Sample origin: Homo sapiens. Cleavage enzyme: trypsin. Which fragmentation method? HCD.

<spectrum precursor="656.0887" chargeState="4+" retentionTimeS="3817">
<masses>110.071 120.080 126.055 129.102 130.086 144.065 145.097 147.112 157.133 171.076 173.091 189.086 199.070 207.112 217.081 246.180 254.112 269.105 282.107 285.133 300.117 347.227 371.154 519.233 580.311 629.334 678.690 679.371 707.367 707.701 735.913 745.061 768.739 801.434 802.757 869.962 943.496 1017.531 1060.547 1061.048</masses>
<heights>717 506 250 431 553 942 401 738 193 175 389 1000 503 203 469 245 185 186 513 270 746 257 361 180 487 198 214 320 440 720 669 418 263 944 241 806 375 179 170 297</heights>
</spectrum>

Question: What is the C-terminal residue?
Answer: K, that is, lysine.

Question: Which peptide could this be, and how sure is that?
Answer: DTTALSFFHMLNGAALRGEIETVK [almost certain]

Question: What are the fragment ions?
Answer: y_1+ 147.112; y_2+ 246.180; y_3+ 347.227; y_13++ 679.371; y_14++ 735.913; y_15++ 801.434; y_16++ 869.962; y_16+++ 580.311; y_17++ 943.496; y_17+++ 629.334; y_19++ 1060.547; y_19+++ 707.367; y_20+++ 745.061; y_21+++ 768.739; b_2+ 217.081; y_1-H2O+ 129.102; y_1-NH3+ 130.086; b_2-H2O+ 199.070; b_3-H2O+ 300.117; b_4-H2O+ 371.154; a_2+ 189.086; int(TA-CO) 145.097; int(TA) 173.091; int(HM) 269.105; int(FH) 285.133; int(SFFH) 519.233; imm. H 110.071; imm. F 120.080; y_19+++ isotope 707.701; y_19++ isotope 1061.048

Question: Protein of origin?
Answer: Leucine-rich PPR motif-containing protein, mitochondrial (LRPPRC, P42704), residues 783 to 806.

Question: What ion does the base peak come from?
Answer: That peak, m/z 189.086, is a_2+: the first 2 residues (DT), charge 1+, minus CO.